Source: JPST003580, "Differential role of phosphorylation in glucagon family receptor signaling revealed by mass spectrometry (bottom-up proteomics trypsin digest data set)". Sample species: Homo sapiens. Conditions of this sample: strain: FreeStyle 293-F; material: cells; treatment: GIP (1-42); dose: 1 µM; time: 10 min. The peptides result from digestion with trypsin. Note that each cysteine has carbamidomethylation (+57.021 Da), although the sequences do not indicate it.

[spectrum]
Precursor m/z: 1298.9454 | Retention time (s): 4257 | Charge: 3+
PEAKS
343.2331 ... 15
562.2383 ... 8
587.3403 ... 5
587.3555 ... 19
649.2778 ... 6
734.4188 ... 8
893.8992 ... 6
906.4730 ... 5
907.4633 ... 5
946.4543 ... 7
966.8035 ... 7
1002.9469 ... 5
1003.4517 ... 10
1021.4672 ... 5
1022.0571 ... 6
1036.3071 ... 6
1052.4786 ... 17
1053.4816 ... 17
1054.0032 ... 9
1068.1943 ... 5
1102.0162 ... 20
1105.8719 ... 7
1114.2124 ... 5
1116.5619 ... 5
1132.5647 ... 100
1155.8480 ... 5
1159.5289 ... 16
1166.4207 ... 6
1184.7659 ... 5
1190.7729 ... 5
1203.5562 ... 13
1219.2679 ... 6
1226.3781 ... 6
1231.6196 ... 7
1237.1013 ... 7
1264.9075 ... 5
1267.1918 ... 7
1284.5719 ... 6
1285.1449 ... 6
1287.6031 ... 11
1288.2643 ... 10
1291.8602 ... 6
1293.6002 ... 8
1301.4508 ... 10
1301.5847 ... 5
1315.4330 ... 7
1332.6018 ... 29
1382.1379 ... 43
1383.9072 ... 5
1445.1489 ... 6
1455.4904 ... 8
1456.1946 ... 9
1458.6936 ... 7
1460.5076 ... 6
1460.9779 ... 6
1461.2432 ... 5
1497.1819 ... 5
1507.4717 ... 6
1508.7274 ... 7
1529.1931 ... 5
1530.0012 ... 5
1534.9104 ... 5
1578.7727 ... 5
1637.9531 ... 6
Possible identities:
1. ALEWVGHTICNDFQDAFVVDSCVVPEGDFPFPVK (highly likely)
Elemental formula: C178H256N42O53S2; Bonds covered: 11 of 33; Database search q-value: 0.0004; Protein match: Fanconi anemia group D2 protein (FANCD2, Q9BXW9); Protein positions: 648-681; Taxon: Homo sapiens; Measured neutral mass: 3893.814 Da; Stretches of unproven order: A1-D15, A16-F17, S21-V23, P25-E26, G27-D28, P30-F31, P32-K34
Peaks accounted for: 343.2331 y(3), 587.3555 y(5), 734.4188 y(6), 893.8992 b(15)(2+), 906.4730 y(8), 1002.9469 b(17)(2+), 1003.4517 b(17)(2+) M+1, 1052.4786 b(18)(2+), 1102.0162 b(19)(2+), 1132.5647 y(10), 1159.5289 b(20)(2+), 1231.6196 y(11), 1332.6018 b(23)(2+), 1382.1379 b(24)(2+)